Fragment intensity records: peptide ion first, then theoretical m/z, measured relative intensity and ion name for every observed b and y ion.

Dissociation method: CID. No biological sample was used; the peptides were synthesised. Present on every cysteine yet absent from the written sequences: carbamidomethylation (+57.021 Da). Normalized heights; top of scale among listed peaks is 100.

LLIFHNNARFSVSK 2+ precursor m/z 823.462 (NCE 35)
	234.145(2) "y2"
	333.213(6) "y3"
	340.259(12) "b3"
	420.245(7) "y4"
	487.328(4) "b4"
	511.773(11) "y9(2+)"
	540.309(9) "b9(2+)"
	567.314(18) "y5"
	580.302(54) "y10(2+)"
	613.843(11) "b10(2+)"
	624.387(25) "b5"
	653.836(100) "y11(2+)"
	657.359(43) "b11(2+)"
	706.893(47) "b12(2+)"
	710.378(85) "y12(2+)"
	723.415(20) "y6"
	738.430(25) "b6"
	750.410(76) "b13(2+)"
	766.920(25) "y13(2+)"
	794.452(21) "y7"
	852.473(8) "b7"
	908.495(28) "y8"
	923.510(11) "b8"
	1022.538(76) "y9"
	1079.611(22) "b9"
	1159.597(64) "y10"
	1226.679(10) "b10"
	1306.665(30) "y11"
	1313.711(4) "b11"
	1412.780(20) "b12"
	1419.749(5) "y12"
	1499.812(2) "b13"

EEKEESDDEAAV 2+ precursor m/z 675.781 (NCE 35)
	259.092(5) "b2"
	260.160(2) "y3"
	387.187(6) "b3"
	389.203(2) "y4"
	504.230(2) "y5"
	516.230(6) "b4"
	546.204(5) "b9(2+)"
	581.723(23) "b10(2+)"
	611.260(7) "y11(2+)"
	617.241(100) "b11(2+)"
	619.257(5) "y6"
	645.273(14) "b5"
	706.289(8) "y7"
	732.305(1) "b6"
	835.332(2) "y8"
	847.332(8) "b7"
	962.359(5) "b8"
	964.374(2) "y9"
	1091.401(5) "b9"
	1092.469(5) "y10"
	1162.438(16) "b10"
	1233.475(4) "b11"

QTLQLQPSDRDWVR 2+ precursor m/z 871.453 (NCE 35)
	274.187(3) "y2"
	343.198(5) "b3"
	460.267(100) "y3"
	471.256(4) "b4"
	515.757(5) "y8(2+)"
	575.294(20) "y4"
	579.786(3) "y9(2+)"
	584.340(6) "b5"
	636.328(6) "y10(2+)"
	700.357(4) "y11(2+)"
	712.399(11) "b6"
	731.395(76) "y5"
	756.900(11) "y12(2+)"
	784.397(4) "b13(2+)"
	807.423(11) "y13(2+)"
	809.452(3) "b7"
	846.422(5) "y6"
	1011.511(13) "b9"
	1030.506(13) "y8"
	1158.565(1) "y9"
	1167.612(6) "b10"
	1271.649(1) "y10"
	1282.639(95) "b11"
	1468.718(3) "b12"
	1567.786(18) "b13"

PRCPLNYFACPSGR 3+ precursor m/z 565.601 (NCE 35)
	208.616(2) "y4(2+)"
	232.140(4) "y2"
	254.161(4) "b2"
	288.632(15) "y5(2+)"
	312.668(3) "b5(2+)"
	319.172(3) "y3"
	324.150(6) "y6(2+)"
	369.689(13) "b6(2+)"
	397.684(19) "y7(2+)"
	414.192(4) "b3"
	416.225(87) "y4"
	451.221(34) "b7(2+)"
	479.216(15) "y8(2+)"
	511.245(14) "b4"
	524.755(89) "b8(2+)"
	536.237(4) "y9(2+)"
	560.274(5) "b9(2+)"
	576.256(62) "y5"
	624.329(10) "b5"
	640.289(72) "b10(2+)"
	641.306(15) "y11(2+)"
	647.293(100) "y6"
	688.816(2) "b11(2+)"
	721.321(9) "y12(2+)"
	732.332(1) "b12(2+)"
	738.372(16) "b6"
	760.842(2) "b13(2+)"
	794.361(38) "y7"
	799.372(2) "y13(2+)"
	901.435(16) "b7"
	957.425(8) "y8"
	1048.503(7) "b8"
	1071.468(4) "y9"
	1119.540(5) "b9"
	1279.571(1) "b10"